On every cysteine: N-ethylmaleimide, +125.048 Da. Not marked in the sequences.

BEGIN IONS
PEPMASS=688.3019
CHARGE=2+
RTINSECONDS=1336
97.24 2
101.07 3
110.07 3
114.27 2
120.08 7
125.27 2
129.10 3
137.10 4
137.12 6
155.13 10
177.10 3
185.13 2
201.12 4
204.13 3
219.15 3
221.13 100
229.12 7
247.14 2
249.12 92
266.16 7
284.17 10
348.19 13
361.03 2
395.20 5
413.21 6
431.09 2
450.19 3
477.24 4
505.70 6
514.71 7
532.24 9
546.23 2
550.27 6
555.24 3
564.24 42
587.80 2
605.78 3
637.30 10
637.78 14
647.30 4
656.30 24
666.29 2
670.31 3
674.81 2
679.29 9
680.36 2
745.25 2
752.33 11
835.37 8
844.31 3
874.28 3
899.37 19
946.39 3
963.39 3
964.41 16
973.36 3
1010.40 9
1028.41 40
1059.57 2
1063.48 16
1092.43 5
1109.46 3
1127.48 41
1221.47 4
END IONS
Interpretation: TFVEM(+15.99)DSHEEK(+8.01)
Assignment confidence: confident, 99%
Mods: oxidation on M5 and a heavy SILAC label on K11
Theoretical neutral mass: 1374.5853 Da
Error: +2.9 ppm
Backbone bonds with an ion: 10 of 10
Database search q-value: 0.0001
Neutral mass: 1374.589 Da
Residues the ladder does not order: none
Fragment ions: 110.07 = immonium H; 120.08 = immonium F; 137.12 = y1-H2O; 155.13 = y1; 201.12 = int VE-CO; 219.15 = int FV-CO; 221.13 = a2; 229.12 = int VE; 247.14 = int FV; 249.12 = b2; 266.16 = y2-H2O; 284.17 = y2; 348.19 = b3; 395.20 = y3-H2O; 413.21 = y3; 450.19 = y7^2; 477.24 = b4; 505.70 = y8-H2O^2; 514.71 = y8^2; 532.24 = y9-CH4SO^2; 550.27 = y4; 555.24 = y9-H2O^2; 564.24 = y9^2; 605.78 = y10-CH4SO^2; 637.30 = y5; 637.78 = y10^2; 656.30 = prec-CH4SO^2; 679.29 = prec-H2O^2; 752.33 = y6; 835.37 = y7-CH4SO; 899.37 = y7; 963.39 = b8; 964.41 = y8-CH4SO; 1010.40 = y8-H2O; 1028.41 = y8; 1063.48 = y9-CH4SO; 1092.43 = b9; 1109.46 = y9-H2O; 1127.48 = y9; 1221.47 = b10

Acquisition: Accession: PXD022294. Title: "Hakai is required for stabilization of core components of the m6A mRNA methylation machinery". The biological source of the sample is Drosophila melanogaster. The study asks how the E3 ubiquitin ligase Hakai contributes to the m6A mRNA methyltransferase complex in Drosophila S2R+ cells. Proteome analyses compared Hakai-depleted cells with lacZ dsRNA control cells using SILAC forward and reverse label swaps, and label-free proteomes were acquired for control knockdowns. Experimental condition: strain: S2R+; material: cells; silac mix: Hakai knockdown (heavy) vs lacZ control knockdown (light), forward. Cleaved with trypsin. These are HCD spectra acquired on Q Exactive Plus.